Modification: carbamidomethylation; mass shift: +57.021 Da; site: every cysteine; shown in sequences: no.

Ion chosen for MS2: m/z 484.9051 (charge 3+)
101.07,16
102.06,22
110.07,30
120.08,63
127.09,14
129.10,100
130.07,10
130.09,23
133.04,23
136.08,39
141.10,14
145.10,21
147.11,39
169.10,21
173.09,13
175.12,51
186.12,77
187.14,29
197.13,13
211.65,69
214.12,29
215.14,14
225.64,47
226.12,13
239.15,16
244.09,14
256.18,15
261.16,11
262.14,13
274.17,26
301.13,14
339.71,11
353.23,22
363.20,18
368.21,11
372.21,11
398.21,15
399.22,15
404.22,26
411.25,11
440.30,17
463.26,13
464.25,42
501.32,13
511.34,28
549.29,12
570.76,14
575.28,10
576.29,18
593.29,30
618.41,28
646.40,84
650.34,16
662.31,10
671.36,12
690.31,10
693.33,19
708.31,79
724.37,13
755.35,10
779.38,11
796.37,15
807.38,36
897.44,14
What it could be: {"NVVNEAQNWHNK": "near certain, 99%"}
Elemental formula: C62H93N21O20 | Theoretical neutral mass: 1451.6906 Da | Share of listed intensity explained: 25% | Bond coverage: 6 of 11 | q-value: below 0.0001 | Observed mass: 1451.693 Da
Fragment assignments:
ion	m/z
y1	147.11
y2	261.16
y3	398.21
y7	897.44
y9++	570.76
b2	214.12
y1-H2O	129.10
y1-NH3	130.09
a2	186.12
imm. Q	101.07
imm. E	102.06
imm. H	110.07
Further peaks fit a co-eluting peptide: VRPPPVVDETSTR/3 at m/z 484.93, with y1 175.12, b2 256.18, b3 353.23, y3 363.20, y4 464.25, y5 593.29, b6 646.40, y6 708.31, y7 807.38

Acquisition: The sample material stems from Nasonia vitripennis. Digest: trypsin. The measurements were made on Q Exactive HF.